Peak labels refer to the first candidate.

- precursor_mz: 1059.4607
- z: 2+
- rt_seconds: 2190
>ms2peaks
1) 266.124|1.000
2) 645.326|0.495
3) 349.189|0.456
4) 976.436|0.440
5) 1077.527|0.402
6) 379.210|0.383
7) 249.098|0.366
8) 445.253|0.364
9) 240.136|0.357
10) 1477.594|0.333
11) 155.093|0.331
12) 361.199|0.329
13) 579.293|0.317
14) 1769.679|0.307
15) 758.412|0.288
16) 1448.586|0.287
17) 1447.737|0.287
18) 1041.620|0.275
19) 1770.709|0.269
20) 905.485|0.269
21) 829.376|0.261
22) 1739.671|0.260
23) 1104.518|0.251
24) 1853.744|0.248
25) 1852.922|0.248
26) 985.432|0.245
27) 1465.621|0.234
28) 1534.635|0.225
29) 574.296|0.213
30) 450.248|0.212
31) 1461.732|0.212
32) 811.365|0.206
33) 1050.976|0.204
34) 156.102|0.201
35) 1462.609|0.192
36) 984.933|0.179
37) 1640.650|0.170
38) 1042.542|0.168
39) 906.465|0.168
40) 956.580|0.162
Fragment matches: 349.189 -> y(3); 266.124 -> b(2); 379.210 -> b(3); 450.248 -> b(4); 579.293 -> b(5); 829.376 -> b(7); 976.436 -> b(8); 1104.518 -> b(9); 1477.594 -> b(12); 984.933 -> b(16)++; 249.098 -> b(2)-NH3; 361.199 -> b(3)-H2O; 811.365 -> b(7)-H2O; 985.432 -> b(16)++ isotope
First choice: HQIAESYFQEEDYEKAM [almost certain]
Formula: C93H132N22O33S | Calculated mass: 2116.9048 Da | Precursor mass error: +1.0 ppm | Cleavages seen: 10 of 16 | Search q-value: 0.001 | Protein match: Consortin (CNST, Q6PJW8) | Taxon: Homo sapiens | Residues whose order the peaks leave open: H1-Q2, S6-Y7, E10-D12, Y13-E14, K15-A16

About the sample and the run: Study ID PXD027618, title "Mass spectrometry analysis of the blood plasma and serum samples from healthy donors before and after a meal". Biological source: Homo sapiens. Sample conditions: material: blood serum; clinical group: healthy; extract: endogenous peptides (below 10 kDa ultrafiltrate, C18 desalted). No protease digestion was performed before the peptides were measured. Analysis was carried out on Q Exactive HF.